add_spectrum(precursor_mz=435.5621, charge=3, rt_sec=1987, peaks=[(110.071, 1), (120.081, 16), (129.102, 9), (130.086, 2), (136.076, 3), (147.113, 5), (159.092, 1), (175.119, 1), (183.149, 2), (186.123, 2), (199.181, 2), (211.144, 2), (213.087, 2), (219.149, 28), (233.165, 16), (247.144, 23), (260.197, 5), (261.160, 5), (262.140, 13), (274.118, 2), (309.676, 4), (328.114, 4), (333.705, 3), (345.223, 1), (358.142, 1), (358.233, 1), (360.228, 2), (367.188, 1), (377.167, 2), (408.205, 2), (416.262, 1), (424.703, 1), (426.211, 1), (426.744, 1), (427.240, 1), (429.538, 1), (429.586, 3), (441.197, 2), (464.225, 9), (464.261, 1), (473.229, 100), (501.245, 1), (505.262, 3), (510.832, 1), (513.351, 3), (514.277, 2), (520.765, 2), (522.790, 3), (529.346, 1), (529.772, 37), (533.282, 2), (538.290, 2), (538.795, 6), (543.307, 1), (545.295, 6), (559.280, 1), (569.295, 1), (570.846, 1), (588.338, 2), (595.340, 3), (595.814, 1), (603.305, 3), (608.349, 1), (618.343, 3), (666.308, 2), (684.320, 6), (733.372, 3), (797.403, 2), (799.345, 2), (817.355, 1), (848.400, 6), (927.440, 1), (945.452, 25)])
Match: VFIPDDLKDDK [secure, 99%]
Molecular formula: C59H93N13O20
Monoisotopic mass: 1303.6660 Da
Error: -1.2 ppm
Explained intensity: 80%
Neutral mass: 1303.664 Da
Order not fixed by the main ion series: none
Explained peaks:
y8 2+: 473.229
y9 2+: 529.772
a2: 219.149
y8: 945.452
b2: 247.144
F immonium: 120.081
internal FI-CO: 233.165
y2: 262.140
y1-H2O: 129.102
y8-H2O 2+: 464.225
y7: 848.400
internal PDDLKD: 684.320
internal FI: 261.160
y1: 147.113
y5 2+: 309.676
internal PDD: 328.114
y6: 733.372
y10 2+: 603.305
y5: 618.343
y4: 505.262
y9-H2O 2+: 520.765
internal IPDD: 441.197
y3: 377.167
internal IP-CO: 183.149
y1-NH3: 130.086
internal PD: 213.087
internal IP: 211.144
b3: 360.228
y7 2+: 424.703
internal PDDLK: 569.295
y8-H2O: 927.440
y6 2+: 367.188

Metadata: Recorded for this sample: run type: standard. Spectra were acquired by HCD fragmentation. Origin: chemical peptide synthesis.